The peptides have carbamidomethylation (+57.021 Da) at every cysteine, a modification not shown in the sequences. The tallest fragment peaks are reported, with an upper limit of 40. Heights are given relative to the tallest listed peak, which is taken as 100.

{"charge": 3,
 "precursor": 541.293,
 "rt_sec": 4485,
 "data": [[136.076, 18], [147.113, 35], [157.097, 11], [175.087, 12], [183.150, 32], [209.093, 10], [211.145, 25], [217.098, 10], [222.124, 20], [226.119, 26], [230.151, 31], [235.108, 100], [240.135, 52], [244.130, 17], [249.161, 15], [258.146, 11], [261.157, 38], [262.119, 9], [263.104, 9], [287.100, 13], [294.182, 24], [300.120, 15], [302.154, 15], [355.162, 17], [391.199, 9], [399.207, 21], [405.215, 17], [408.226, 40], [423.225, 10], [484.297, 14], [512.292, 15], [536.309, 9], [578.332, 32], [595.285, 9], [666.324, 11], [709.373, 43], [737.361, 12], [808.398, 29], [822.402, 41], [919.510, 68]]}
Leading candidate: EKN[+0.9840]TTKPLMGIFNK, 0.95
Modified residues: deamidation on N3; Calculated monoisotopic mass: 1620.8545 Da; Explained intensity: 54%; Backbone bonds with an ion: 7 of 13; Observed mass: 1620.857 Da; Order not fixed by the main ion series: E1-K2, N3-K6, P7-L8, G10-I11
Fragment assignments: [(147.113, "y1"), (183.150, "internal-PL-CO"), (211.145, "internal-PL"), (230.151, "a2"), (240.135, "b2-H2O"), (244.130, "y2-NH3"), (258.146, "b2"), (261.157, "y2"), (262.119, "internal-FN"), (302.154, "internal-LMG"), (355.162, "b3-H2O"), (391.199, "y3-NH3"), (399.207, "internal-PLMG"), (408.226, "y3"), (512.292, "internal-PLMGI"), (578.332, "y5"), (709.373, "y6"), (919.510, "y8")]

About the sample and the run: The biological material was derived from Fusobacterium nucleatum subsp. nucleatum ATCC 23726. Sample conditions: strain: ATCC 23726; material: cells; genome: NZ_CP028109.1. Proteins were subjected to digestion with trypsin. Mass spectrometer Orbitrap Fusion, fragmentation HCD.